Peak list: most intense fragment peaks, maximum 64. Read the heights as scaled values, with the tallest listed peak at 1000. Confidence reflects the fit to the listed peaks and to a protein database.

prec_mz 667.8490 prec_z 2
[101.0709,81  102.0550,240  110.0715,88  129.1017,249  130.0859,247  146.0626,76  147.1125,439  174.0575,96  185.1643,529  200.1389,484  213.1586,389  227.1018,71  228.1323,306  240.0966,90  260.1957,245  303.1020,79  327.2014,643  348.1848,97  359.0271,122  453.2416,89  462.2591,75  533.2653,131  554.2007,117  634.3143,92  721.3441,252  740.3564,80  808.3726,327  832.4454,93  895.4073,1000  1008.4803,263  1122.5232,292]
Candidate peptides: {"VLNISSSTGQNSK": "confident, 99%"}
Molecular formula: C54H95N17O22
Monoisotopic mass: 1333.6838 Da
Precursor mass error: -0.2 ppm
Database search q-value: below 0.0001
Measured neutral mass: 1333.683 Da
Stretches of unproven order: V1-L2, G9-Q10, N11-S12
Fragment ions:
[101.0709,81(immonium Q)  102.0550,240(?)  110.0715,88(?)  129.1017,249(y1-H2O+)  130.0859,247(y1-NH3+)  146.0626,76(?)  147.1125,439(y1+)  174.0575,96(?)  185.1643,529(a2+)  200.1389,484(int. LN-CO)  213.1586,389(b2+)  227.1018,71(?)  228.1323,306(int. LN)  240.0966,90(?)  260.1957,245(?)  303.1020,79(?)  327.2014,643(b3+)  348.1848,97(y3+)  359.0271,122(?)  453.2416,89(?)  462.2591,75(?)  533.2653,131(y5+)  554.2007,117(?)  634.3143,92(y6+)  721.3441,252(y7+)  740.3564,80(?)  808.3726,327(y8+)  832.4454,93(?)  895.4073,1000(y9+)  1008.4803,263(y10+)  1122.5232,292(y11+)]

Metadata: Organism of origin: Saccharomyces cerevisiae. Conditions of this sample: material: whole cell lysate, affinity pulldown eluate; medium: YPD; time: mid-exponential phase. The digest was prepared with trypsin. Instrument = Q Exactive.